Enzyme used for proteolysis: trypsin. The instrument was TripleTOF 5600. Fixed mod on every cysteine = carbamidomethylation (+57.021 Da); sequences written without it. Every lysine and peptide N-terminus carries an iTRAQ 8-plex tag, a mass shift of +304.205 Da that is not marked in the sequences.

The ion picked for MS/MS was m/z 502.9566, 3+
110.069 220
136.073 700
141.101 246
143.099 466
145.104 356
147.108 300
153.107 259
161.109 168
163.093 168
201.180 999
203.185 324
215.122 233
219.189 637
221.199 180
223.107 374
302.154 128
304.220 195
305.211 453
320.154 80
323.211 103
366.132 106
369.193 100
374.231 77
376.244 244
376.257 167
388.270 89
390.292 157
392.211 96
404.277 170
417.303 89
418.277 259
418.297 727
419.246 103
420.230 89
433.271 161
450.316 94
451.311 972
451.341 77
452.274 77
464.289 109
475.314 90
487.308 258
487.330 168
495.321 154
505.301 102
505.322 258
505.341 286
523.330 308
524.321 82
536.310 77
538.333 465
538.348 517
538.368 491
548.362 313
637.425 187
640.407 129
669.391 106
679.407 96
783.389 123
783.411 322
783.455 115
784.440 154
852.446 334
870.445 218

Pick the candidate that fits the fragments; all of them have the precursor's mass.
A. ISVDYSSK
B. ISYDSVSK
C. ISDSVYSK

B, which is ISYDSVSK.

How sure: high
Peak assignments:
136.07	Y immonium
305.21	tag ion
390.29	a_1
418.30	b_1
451.31	y_1
487.31	b_2-H2O
505.32	b_2
538.35	y_2
637.43	y_3
640.41	a_3
783.41	b_4
852.45	b_5-H2O
870.45	b_5